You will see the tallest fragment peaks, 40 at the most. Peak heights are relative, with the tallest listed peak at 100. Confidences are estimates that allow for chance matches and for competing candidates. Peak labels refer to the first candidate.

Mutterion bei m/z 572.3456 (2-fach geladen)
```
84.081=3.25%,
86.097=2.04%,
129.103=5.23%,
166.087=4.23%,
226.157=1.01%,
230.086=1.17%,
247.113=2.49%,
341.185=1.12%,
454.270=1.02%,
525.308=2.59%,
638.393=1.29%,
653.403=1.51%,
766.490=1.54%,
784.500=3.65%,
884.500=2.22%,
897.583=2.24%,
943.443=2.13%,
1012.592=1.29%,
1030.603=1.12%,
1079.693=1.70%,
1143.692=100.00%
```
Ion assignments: y7 at 784.500; y8 at 897.583; b2 at 247.113; b8 at 884.500; b9 at 1012.592; y7-H2O at 766.490; parent at 1143.692; imm(K-NH3) at 84.081; imm(L/I) at 86.097
Call: VM[Oxidation]LPKDIAKL
P(correct): 0.90
Modifications: oxidation on M2; Precursor mass error: +2.9 ppm; Explained intensity: 83%; Species: Homo sapiens; Neutral mass: 1142.677 Da

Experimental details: The sample was taken from Homo sapiens. Sample conditions: run type: fraction series; strain: SK-N-MC expressing HLA-A*02:01; material: cells; health: Ewing sarcoma; treatment: untreated; extract: HLA class I peptides (bb7.2 immunoprecipitation); fraction: 4. Proteolytic digestion was not part of the sample preparation. Tandem mass spectra were obtained on Orbitrap Fusion.